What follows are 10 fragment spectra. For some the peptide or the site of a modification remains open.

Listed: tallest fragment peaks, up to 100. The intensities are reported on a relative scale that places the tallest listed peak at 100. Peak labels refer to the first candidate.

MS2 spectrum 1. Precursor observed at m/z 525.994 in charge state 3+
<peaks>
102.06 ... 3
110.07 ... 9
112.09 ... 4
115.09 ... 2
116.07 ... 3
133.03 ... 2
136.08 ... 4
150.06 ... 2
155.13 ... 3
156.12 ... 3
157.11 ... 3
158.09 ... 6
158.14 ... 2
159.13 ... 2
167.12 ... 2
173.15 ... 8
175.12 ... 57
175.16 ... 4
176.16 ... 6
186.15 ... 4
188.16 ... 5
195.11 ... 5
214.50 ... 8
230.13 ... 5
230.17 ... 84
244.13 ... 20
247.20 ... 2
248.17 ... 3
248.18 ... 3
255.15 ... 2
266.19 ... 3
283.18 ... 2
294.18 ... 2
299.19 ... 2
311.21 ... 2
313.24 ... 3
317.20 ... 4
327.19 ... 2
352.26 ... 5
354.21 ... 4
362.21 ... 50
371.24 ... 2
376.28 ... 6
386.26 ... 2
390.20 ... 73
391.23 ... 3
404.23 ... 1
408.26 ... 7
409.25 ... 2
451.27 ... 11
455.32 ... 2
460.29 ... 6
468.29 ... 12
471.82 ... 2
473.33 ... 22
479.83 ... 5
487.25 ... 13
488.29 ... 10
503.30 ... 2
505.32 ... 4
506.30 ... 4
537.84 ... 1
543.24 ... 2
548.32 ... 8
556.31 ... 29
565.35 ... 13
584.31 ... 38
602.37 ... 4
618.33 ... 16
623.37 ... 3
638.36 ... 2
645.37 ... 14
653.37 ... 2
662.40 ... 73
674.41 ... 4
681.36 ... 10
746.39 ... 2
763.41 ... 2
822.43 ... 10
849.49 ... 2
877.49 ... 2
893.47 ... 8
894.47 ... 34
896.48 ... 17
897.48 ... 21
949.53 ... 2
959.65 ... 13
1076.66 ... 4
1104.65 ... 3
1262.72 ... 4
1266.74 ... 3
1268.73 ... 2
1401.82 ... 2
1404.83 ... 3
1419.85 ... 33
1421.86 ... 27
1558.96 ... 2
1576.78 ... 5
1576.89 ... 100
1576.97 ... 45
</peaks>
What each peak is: {"230.17": "cleaved tag", "473.33": "y2", "618.33": "b4", "376.28": "y1", "479.83": "y4^2+", "317.20": "b1", "503.30": "b3", "746.39": "b5", "455.32": "y2-H2O", "404.23": "b2"}
Leading candidate: [TMT6plex]-SSVDQK[TMT6plex]PK[TMT6plex], probability 90%
Modifications: a TMT 6/10/11-plex tag on the N-terminus, a TMT 6/10/11-plex tag on K6 and a TMT 6/10/11-plex tag on K8

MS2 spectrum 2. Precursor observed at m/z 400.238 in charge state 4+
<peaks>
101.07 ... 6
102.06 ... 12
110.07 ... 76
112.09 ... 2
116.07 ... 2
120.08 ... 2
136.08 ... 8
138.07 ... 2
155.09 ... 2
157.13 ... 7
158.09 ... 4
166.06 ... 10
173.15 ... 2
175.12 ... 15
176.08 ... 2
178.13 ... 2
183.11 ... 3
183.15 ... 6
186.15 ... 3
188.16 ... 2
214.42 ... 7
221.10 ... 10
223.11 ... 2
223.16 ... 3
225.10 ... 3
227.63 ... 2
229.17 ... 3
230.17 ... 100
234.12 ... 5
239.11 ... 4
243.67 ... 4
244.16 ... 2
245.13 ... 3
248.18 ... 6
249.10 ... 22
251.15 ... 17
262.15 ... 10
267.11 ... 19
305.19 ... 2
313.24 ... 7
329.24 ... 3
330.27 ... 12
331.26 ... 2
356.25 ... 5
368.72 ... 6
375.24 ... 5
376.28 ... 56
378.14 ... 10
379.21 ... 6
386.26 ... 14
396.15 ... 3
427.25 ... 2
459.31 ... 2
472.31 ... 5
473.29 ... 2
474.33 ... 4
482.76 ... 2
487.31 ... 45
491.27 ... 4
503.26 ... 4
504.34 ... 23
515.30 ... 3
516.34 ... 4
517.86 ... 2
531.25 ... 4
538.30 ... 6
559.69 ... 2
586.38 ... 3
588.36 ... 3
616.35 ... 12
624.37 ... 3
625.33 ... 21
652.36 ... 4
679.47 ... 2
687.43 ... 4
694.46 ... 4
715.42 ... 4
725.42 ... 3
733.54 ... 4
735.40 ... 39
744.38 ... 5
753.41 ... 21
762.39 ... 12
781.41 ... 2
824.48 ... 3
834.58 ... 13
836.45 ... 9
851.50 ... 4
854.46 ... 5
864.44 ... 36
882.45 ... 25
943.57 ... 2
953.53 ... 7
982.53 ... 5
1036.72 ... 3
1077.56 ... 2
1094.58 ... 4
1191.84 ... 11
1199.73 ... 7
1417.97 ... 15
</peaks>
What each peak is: {"230.17": "cleaved tag", "376.28": "y1", "487.31": "b3", "504.34": "y2", "101.07": "Q immonium", "329.24": "b1", "586.38": "b4", "459.31": "a3", "244.16": "y2-NH3^2+"}
Leading candidate: [TMT6plex]-VSAVPQPADQK[TMT6plex], probability 90%
Modifications: a TMT 6/10/11-plex tag on the N-terminus and a TMT 6/10/11-plex tag on K11

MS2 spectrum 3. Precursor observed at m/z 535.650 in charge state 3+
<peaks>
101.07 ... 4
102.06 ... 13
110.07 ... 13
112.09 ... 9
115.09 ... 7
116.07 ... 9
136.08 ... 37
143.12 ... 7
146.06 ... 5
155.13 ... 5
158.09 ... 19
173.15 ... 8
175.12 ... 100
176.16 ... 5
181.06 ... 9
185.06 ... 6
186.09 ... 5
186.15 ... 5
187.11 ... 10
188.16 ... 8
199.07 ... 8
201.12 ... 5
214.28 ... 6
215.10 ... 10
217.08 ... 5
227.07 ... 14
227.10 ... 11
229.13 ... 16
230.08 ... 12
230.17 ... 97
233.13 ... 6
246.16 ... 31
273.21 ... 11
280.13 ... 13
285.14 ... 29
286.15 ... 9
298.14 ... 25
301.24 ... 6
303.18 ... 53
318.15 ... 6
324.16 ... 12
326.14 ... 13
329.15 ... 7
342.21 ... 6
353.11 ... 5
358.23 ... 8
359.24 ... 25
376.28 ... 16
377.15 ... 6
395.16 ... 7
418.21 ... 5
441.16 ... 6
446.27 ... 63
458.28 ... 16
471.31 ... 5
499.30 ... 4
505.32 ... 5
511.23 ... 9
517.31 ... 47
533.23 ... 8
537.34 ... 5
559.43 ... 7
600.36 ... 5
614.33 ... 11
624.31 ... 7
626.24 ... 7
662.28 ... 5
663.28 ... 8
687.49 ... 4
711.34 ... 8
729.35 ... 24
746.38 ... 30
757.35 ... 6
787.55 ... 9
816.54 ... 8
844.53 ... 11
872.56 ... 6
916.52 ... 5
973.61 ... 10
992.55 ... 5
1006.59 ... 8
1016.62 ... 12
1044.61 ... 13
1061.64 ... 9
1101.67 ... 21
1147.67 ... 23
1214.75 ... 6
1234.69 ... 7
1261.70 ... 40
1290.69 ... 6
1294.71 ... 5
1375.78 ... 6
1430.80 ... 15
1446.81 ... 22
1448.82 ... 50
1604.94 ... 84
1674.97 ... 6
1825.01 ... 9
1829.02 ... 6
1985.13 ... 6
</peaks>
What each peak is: {"175.12": "y1", "230.17": "cleaved tag", "1604.94": "p", "1147.67": "y8", "1101.67": "b6", "158.09": "y1-NH3", "458.28": "b2", "102.06": "E immonium", "614.33": "y5-H2O", "973.61": "b5", "286.15": "y2-H2O", "112.09": "R-NH3 immonium", "1214.75": "b7", "872.56": "b4", "101.07": "Q immonium"}
Leading candidate: [TMT6plex]-LDGK[TMT6plex]TQISER, probability 99%
Modifications: a TMT 6/10/11-plex tag on the N-terminus and a TMT 6/10/11-plex tag on K4

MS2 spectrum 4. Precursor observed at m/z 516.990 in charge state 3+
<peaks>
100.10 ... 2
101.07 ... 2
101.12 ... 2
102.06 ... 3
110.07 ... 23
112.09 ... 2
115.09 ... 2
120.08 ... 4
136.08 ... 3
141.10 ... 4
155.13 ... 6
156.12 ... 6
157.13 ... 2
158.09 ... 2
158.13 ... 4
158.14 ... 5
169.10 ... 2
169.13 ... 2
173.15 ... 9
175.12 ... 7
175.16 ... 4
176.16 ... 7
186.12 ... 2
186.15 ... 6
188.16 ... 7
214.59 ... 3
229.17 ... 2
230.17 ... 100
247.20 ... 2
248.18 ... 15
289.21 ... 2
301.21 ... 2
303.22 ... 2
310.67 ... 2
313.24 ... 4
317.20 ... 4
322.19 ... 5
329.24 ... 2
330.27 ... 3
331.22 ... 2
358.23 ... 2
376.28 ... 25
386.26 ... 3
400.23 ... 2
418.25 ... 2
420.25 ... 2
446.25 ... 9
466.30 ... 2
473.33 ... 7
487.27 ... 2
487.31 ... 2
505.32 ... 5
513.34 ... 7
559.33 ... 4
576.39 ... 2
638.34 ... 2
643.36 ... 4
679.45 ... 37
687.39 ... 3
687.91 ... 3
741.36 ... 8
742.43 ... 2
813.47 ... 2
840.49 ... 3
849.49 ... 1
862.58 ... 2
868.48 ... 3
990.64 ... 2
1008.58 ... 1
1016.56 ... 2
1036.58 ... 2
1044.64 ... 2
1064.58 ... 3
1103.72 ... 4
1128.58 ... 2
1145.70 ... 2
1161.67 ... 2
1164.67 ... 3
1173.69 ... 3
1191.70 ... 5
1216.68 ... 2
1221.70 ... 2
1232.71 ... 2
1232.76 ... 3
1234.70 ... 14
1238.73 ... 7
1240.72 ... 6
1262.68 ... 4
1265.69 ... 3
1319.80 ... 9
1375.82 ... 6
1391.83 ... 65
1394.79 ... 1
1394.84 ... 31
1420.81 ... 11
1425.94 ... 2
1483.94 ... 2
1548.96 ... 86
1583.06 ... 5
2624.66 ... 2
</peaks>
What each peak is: {"230.17": "cleaved tag", "1548.96": "p", "376.28": "y1", "446.25": "b2", "505.32": "y2", "1103.72": "y5", "559.33": "b3", "317.20": "b1", "1173.69": "b6", "1232.76": "y6", "687.39": "b4", "102.06": "E immonium", "1044.64": "b5", "487.31": "y2-H2O", "990.64": "y4", "101.07": "Q immonium", "862.58": "y3", "418.25": "a2", "1145.70": "a6", "289.21": "a1"}
Leading candidate: [TMT6plex]-SEIQK[TMT6plex]EK[TMT6plex], probability 80%; else [TMT6plex]-SELQK[TMT6plex]EK[TMT6plex], probability 10%
Mass alone cannot separate the I and L versions.

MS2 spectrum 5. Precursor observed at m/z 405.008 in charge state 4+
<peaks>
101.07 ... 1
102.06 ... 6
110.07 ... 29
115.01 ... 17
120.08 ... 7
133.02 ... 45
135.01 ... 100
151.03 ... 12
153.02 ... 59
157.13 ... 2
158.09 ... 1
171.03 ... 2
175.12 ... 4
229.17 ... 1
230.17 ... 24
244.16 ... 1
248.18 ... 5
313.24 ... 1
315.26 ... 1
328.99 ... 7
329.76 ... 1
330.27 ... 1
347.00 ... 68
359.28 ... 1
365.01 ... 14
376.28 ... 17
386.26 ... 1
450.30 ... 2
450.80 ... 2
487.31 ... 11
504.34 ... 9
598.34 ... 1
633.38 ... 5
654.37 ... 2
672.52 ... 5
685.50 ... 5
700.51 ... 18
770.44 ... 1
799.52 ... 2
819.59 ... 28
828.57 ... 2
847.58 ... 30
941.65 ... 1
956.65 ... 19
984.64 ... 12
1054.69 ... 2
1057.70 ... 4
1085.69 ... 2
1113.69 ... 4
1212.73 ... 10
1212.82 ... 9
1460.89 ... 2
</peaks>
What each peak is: {"847.58": "b3", "110.07": "H immonium", "819.59": "a3", "230.17": "cleaved tag", "956.65": "a4", "700.51": "b2", "376.28": "y1", "984.64": "b4", "487.31": "y2-NH3", "504.34": "y2", "120.08": "F immonium", "102.06": "E immonium", "633.38": "y3", "672.52": "a2", "1113.69": "b5", "1085.69": "a5", "101.07": "Q immonium", "244.16": "y2-NH3^2+", "315.26": "a1", "770.44": "y4"}
Leading candidate: [TMT6plex]-LK[TMT6plex]FHEQK[TMT6plex], probability 99%
Modifications: a TMT 6/10/11-plex tag on the N-terminus, a TMT 6/10/11-plex tag on K2 and a TMT 6/10/11-plex tag on K7

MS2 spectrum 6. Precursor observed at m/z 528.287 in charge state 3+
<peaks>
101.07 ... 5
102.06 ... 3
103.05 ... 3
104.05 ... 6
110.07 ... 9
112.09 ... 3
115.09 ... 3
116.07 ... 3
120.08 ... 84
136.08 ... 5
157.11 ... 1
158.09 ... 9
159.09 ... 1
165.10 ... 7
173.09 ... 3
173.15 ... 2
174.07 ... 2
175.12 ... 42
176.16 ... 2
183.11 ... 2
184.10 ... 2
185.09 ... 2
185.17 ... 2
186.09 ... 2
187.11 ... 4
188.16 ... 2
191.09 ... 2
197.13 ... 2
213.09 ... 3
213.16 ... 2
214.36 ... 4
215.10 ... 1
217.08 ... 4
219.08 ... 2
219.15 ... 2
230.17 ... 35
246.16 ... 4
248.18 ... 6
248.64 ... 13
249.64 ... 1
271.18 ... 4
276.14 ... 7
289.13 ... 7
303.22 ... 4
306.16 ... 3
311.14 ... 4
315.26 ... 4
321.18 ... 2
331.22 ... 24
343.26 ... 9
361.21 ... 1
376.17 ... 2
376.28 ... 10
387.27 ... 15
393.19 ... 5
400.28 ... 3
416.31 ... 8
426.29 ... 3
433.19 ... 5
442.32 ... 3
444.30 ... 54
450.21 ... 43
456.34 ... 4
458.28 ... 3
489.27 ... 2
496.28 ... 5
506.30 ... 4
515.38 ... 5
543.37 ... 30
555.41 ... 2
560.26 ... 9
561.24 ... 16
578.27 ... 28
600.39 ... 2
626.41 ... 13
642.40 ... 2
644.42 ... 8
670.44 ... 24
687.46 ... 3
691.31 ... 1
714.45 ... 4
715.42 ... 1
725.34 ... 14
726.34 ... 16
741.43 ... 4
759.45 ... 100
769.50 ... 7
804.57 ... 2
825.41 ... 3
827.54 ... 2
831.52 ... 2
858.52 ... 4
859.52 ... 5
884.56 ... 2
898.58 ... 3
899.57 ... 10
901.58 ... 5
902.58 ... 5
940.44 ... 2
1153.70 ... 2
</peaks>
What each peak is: {"759.45": "b5", "120.08": "F immonium", "444.30": "b2", "450.21": "y4", "175.12": "y1", "230.17": "cleaved tag", "543.37": "b3", "578.27": "y5", "331.22": "b1", "561.24": "y5-NH3", "725.34": "y6", "626.41": "b4-H2O", "158.09": "y1-NH3", "560.26": "y5-H2O", "644.42": "b4", "416.31": "a2", "289.13": "y2-NH3", "276.14": "internal FQ", "104.05": "M immonium", "515.38": "a3", "101.07": "Q immonium", "433.19": "y4-NH3", "393.19": "y3", "217.08": "internal TD", "303.22": "a1", "187.11": "internal DV-CO", "741.43": "b5-H2O", "858.52": "b6", "306.16": "y2", "112.09": "R-NH3 immonium", "426.29": "b2-H2O", "219.08": "internal SM", "185.17": "internal IV-CO", "376.17": "y3-NH3", "191.09": "internal SM-CO", "186.09": "internal QG", "213.16": "internal IV", "157.11": "y1-H2O", "215.10": "internal DV"}
Leading candidate: [TMT6plex]-TIVTDVFQGSMR, probability 99%
Modifications: a TMT 6/10/11-plex tag on the N-terminus

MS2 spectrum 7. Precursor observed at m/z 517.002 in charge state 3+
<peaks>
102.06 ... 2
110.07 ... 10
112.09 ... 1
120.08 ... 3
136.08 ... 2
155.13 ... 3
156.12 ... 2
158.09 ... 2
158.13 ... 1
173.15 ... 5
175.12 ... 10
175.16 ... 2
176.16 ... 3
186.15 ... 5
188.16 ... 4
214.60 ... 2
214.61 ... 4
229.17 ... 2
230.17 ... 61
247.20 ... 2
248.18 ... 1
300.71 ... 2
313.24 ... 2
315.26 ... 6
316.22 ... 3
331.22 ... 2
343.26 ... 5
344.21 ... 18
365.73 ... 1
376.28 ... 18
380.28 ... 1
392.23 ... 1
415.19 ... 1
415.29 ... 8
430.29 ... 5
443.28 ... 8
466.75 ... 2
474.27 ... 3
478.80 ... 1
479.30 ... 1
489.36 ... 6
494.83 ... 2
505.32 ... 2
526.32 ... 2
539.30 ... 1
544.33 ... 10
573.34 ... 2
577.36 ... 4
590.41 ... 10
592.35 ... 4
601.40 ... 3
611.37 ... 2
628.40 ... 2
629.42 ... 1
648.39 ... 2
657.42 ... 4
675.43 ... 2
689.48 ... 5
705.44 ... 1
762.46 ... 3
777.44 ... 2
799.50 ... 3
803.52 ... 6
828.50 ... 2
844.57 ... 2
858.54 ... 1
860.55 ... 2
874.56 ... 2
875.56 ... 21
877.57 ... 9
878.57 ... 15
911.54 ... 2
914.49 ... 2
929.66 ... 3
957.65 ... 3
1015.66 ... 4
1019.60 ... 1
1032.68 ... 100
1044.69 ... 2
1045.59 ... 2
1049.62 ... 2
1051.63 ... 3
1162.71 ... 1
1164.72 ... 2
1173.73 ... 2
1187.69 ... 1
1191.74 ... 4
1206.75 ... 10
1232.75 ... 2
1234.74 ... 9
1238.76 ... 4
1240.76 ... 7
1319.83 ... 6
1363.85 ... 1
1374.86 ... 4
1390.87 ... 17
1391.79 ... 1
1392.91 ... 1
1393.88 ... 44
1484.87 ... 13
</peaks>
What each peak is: {"230.17": "cleaved tag", "376.28": "y1", "344.21": "y4-H2O^2+", "1206.75": "y7", "315.26": "a1", "430.29": "b2", "343.26": "b1", "592.35": "y3", "929.66": "a5", "957.65": "b5", "762.46": "y5", "1173.73": "b7", "102.06": "E immonium", "505.32": "y2", "844.57": "b4", "1044.69": "b6", "705.44": "y4"}
Leading candidate: [TMT6plex]-ISK[TMT6plex]GLSEK[TMT6plex], probability 90%
Modifications: a TMT 6/10/11-plex tag on the N-terminus, a TMT 6/10/11-plex tag on K3 and a TMT 6/10/11-plex tag on K8

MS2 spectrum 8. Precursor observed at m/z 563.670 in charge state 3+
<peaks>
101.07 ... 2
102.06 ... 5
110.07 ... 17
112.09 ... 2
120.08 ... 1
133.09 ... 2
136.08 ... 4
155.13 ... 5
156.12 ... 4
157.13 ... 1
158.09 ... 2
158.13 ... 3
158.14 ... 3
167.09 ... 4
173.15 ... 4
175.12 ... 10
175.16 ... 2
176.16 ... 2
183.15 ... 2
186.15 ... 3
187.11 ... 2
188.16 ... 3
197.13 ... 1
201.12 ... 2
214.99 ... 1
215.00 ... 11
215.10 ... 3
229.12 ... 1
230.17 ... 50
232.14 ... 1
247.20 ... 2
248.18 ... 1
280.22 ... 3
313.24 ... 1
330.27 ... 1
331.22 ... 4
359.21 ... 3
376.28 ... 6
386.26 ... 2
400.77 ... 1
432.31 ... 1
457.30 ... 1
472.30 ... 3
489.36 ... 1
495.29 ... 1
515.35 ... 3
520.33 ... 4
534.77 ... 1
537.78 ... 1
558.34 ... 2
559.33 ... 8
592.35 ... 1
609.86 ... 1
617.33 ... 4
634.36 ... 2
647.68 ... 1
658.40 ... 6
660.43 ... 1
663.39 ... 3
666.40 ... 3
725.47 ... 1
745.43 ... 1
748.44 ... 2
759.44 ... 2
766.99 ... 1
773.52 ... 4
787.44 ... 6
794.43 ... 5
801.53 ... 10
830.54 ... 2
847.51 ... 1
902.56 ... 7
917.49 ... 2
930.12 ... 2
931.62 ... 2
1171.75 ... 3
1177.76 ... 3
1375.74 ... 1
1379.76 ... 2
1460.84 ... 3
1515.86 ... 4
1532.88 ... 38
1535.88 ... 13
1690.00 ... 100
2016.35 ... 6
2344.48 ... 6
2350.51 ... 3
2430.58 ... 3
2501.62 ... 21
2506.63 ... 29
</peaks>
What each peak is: {"230.17": "cleaved tag", "175.12": "y1", "559.33": "b3", "902.56": "y5", "787.44": "b5", "658.40": "b4", "102.06": "E immonium", "773.52": "y4", "331.22": "a1", "515.35": "y2-NH3", "359.21": "b1", "472.30": "b2", "158.09": "y1-NH3", "112.09": "R-NH3 immonium", "101.07": "Q immonium"}
Leading candidate: [TMT6plex]-ELSVEEQIK[TMT6plex]R, probability 90%
Modifications: a TMT 6/10/11-plex tag on the N-terminus and a TMT 6/10/11-plex tag on K9

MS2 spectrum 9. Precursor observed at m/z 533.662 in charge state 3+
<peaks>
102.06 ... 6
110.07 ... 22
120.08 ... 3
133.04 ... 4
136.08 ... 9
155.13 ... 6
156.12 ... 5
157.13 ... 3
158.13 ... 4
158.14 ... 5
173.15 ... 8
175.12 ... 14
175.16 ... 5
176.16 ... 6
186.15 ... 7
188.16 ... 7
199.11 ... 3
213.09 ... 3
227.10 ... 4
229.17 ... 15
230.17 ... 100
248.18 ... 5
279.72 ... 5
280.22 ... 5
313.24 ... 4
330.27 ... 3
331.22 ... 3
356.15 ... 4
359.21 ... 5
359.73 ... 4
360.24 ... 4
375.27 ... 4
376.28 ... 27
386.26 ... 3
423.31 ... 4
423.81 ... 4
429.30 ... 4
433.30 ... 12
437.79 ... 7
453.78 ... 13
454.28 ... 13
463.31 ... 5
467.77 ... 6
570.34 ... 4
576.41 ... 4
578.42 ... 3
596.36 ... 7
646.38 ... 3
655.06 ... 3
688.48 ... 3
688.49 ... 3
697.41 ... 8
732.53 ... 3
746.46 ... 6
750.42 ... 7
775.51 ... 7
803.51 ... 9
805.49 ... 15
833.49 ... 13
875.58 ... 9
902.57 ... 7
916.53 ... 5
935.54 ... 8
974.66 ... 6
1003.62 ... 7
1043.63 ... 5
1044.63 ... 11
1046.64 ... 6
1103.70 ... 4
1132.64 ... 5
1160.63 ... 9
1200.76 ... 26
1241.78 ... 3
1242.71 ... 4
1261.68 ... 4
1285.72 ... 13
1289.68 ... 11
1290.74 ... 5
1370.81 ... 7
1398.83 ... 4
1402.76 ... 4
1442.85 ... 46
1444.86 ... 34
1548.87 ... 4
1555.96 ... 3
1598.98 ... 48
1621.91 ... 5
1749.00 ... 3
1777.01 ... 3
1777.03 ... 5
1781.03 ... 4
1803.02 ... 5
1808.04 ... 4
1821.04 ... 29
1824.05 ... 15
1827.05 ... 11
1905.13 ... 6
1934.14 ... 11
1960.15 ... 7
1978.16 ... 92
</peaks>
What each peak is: {"230.17": "cleaved tag", "1598.98": "p", "376.28": "y1", "433.30": "y2", "136.08": "Y immonium", "803.51": "b3", "697.41": "y4", "902.57": "b4", "775.51": "a3", "1003.62": "b5", "596.36": "y3", "102.06": "E immonium", "359.21": "b1", "331.22": "a1", "688.48": "a2"}
Leading candidate: [TMT6plex]-EK[TMT6plex]SVTYGK[TMT6plex], probability 90%
Modifications: a TMT 6/10/11-plex tag on the N-terminus, a TMT 6/10/11-plex tag on K2 and a TMT 6/10/11-plex tag on K8

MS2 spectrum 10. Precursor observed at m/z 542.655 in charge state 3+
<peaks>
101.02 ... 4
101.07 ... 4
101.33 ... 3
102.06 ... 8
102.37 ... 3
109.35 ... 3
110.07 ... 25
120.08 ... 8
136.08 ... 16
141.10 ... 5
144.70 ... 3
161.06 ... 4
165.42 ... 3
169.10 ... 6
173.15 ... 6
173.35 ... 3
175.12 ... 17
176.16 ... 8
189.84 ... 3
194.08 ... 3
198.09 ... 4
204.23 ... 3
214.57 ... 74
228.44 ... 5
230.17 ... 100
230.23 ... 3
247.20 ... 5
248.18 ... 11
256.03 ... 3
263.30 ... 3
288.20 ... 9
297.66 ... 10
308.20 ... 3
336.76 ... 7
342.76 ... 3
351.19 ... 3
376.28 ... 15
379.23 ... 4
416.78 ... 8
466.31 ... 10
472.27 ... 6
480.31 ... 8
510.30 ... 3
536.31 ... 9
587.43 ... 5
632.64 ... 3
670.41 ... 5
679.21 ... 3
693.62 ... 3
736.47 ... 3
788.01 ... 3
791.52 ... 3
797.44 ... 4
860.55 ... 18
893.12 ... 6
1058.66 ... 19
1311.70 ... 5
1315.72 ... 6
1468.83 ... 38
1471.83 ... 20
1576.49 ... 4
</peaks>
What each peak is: {"230.17": "cleaved tag", "860.55": "b3", "376.28": "y1", "536.31": "y2", "480.31": "b4^2+", "587.43": "b1"}
Leading candidate: [TMT6plex]-K[TMT6plex]LC[Carbamidomethyl]VMC[Carbamidomethyl]K[TMT6plex], probability 90%
Modifications: a TMT 6/10/11-plex tag on the N-terminus, a TMT 6/10/11-plex tag on K1, carbamidomethylation on C3, carbamidomethylation on C6 and a TMT 6/10/11-plex tag on K7

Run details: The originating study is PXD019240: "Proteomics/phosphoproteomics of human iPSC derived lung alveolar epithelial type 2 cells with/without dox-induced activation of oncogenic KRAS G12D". Source organism: Homo sapiens. Proteins were subjected to digestion with trypsin. Mass spectrometer used: Q Exactive HF-X. Fragment m/z values are singly charged equivalents where a charge could be assigned, and as recorded otherwise.